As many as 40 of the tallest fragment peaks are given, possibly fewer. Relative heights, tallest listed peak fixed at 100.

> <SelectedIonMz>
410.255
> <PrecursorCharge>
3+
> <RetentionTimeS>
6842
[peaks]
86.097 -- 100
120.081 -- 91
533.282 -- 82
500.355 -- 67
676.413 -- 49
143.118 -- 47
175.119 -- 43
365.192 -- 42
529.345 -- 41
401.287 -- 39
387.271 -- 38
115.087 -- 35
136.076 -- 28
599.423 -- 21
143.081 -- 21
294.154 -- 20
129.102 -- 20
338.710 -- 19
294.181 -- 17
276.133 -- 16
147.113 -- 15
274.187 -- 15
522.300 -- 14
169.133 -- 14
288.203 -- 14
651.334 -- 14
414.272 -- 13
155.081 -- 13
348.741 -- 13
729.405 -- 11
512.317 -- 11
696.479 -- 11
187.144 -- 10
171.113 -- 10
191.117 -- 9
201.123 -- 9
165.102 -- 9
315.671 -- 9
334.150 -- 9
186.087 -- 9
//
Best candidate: [Carbamidomethyl]-VHAPAPVLLVR (35%); alternatively VH[Carbamidomethyl]APAPVLLVR (35%); alternatively something else (30%)
Assigned peaks under the best match:
ion	m/z
immonium L/I	86.097
a1	129.102
y1	175.119
y2	274.187
b2	294.154
b6^2+	315.671
y6^2+	348.741
b3	365.192
y3	387.271
y4	500.355
b5	533.282
y5	599.423
y6	696.479
b7	729.405

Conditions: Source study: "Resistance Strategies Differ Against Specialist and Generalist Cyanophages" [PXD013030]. Experimental condition: organism: Synechococcus; treatment: cyanophage infection. Digest: trypsin. The spectra come from Q Exactive, and fragmentation was by HCD.